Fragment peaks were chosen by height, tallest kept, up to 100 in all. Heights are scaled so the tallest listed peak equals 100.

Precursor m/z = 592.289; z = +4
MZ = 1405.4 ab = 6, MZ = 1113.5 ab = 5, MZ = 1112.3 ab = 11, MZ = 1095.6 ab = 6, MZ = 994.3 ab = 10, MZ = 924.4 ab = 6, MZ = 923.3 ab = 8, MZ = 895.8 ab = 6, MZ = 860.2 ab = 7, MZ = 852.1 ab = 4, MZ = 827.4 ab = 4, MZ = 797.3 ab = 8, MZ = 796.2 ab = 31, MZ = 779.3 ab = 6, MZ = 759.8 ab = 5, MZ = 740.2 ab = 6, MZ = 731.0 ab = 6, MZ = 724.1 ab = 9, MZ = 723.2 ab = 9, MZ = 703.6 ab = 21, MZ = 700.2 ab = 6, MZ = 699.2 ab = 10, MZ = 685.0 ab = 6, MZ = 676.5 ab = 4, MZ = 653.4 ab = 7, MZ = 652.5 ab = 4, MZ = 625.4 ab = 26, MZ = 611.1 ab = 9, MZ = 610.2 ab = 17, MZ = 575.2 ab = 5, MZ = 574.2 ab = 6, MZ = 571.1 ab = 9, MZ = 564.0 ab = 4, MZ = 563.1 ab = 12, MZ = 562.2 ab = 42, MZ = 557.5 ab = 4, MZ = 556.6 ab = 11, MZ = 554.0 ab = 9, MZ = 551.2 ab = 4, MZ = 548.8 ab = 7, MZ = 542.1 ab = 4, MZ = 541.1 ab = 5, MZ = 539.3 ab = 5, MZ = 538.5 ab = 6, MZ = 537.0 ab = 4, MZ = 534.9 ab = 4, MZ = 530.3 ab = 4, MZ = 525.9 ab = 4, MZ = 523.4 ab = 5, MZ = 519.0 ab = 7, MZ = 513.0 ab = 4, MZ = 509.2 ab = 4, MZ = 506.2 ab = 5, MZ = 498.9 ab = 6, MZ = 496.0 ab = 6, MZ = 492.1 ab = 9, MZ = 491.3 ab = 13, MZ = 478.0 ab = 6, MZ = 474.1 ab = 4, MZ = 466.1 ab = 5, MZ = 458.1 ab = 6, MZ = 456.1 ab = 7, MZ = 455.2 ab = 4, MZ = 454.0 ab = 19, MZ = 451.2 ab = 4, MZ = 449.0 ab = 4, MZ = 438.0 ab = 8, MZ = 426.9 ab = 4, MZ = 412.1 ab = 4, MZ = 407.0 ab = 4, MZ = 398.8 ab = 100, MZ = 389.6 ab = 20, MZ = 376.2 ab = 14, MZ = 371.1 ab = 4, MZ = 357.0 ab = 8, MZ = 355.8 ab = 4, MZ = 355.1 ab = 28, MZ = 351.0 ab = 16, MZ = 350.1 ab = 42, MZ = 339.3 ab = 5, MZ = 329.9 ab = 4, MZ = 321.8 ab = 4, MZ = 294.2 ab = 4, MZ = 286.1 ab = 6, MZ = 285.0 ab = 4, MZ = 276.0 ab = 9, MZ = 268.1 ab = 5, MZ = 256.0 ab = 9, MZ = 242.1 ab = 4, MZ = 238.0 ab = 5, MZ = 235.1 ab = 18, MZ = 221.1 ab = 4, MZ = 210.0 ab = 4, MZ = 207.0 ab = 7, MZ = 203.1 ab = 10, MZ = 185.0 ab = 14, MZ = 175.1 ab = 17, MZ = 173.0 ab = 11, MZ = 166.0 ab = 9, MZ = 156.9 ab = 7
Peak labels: 175.1 y1 +R, 376.2 y3 +NS, 491.3 y4 +D, 562.2 y5 +A, 699.2 y6 +H, 350.1 y6(2+), 796.2 y7 +P, 398.8 y7(2+), 1112.3 y11, 556.6 y11(2+), 625.4 y12(2+) +H, 1405.4 y14 +GV, 703.6 y14(2+), 173.0 b2 +AT, 474.1 y4-NH3, 779.3 y7-NH3, 256.0 b3-H2O, 357.0 b4-H2O, 458.1 b5-H2O, 563.1 y5 iso1, 797.3 y7 iso1, 1113.5 y11 iso1
ID: ATTTTTASLIGVHGSGDPHADNSR [very high]
PTMs: none
Calculated monoisotopic mass: 2365.1258 Da
Matched intensity: 43%
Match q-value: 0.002
Peptide ends: one end was not made by the enzyme
Order taken from the database: A1-T2, T3-I10, G11-V12, G14-D17, N22-S23

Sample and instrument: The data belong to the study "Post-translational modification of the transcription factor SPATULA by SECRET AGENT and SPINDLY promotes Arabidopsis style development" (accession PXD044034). Material from Arabidopsis thaliana was analysed. Protein cleavage by trypsin. The spectra come from Orbitrap Fusion, and fragmentation was by HCD. The fragment scans are low resolution (about ±0.5 m/z).